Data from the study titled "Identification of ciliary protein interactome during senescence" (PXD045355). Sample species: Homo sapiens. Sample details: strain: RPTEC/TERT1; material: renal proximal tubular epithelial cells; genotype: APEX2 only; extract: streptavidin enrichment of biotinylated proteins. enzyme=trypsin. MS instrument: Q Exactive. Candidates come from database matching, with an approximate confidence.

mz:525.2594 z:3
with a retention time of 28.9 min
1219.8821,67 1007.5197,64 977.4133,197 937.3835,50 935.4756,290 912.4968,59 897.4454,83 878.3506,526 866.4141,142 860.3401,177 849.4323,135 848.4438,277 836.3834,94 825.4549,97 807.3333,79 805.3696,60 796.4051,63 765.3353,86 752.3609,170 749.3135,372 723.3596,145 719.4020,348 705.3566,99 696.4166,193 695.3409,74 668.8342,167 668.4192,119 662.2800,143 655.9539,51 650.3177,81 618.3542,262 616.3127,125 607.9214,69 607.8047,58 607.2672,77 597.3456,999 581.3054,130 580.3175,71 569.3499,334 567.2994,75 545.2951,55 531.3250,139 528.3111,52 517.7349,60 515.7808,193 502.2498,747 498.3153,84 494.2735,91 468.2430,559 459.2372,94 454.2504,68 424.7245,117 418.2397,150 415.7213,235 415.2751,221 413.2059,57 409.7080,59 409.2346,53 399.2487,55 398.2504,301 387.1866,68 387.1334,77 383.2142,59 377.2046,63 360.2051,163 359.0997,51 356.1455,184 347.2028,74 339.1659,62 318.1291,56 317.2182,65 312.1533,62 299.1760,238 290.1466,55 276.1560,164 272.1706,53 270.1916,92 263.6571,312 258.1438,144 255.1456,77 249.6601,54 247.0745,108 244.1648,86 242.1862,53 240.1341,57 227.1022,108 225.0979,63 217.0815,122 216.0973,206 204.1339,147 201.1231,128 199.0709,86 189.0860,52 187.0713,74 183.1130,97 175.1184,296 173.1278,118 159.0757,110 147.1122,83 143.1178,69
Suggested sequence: RIQQAVESC(+57.02)PEEK, very high
Modifications: carbamidomethylation on C9
Formula: C64H108N20O24S
Calculated monoisotopic mass: 1572.7566 Da
Intensity explained: 40%
Bond coverage: 10 of 12
Protein's organism: Homo sapiens
Neutral mass: 1572.756 Da
Order not fixed by the main ion series: R1-I2, P10-E11
Annotation: 597.3456 -> b5; 502.2498 -> y4; 878.3506 -> y7; 749.3135 -> y6; 569.3499 -> a5; 263.6571 -> b4 2+; 398.2504 -> b3; 299.1760 -> b5 2+; 977.4133 -> y8; 696.4166 -> b6; 356.1455 -> PEE internal; 860.3401 -> y7-H2O; 276.1560 -> y2; 258.1438 -> y2-H2O; 662.2800 -> y5; 668.4192 -> a6; 825.4549 -> b7; 270.1916 -> b2; 147.1122 -> y1; 387.1334 -> C(+57.02)PE internal; 255.1456 -> b4-NH3 2+; 580.3175 -> b5-NH3; 387.1866 -> y3-H2O; 912.4968 -> b8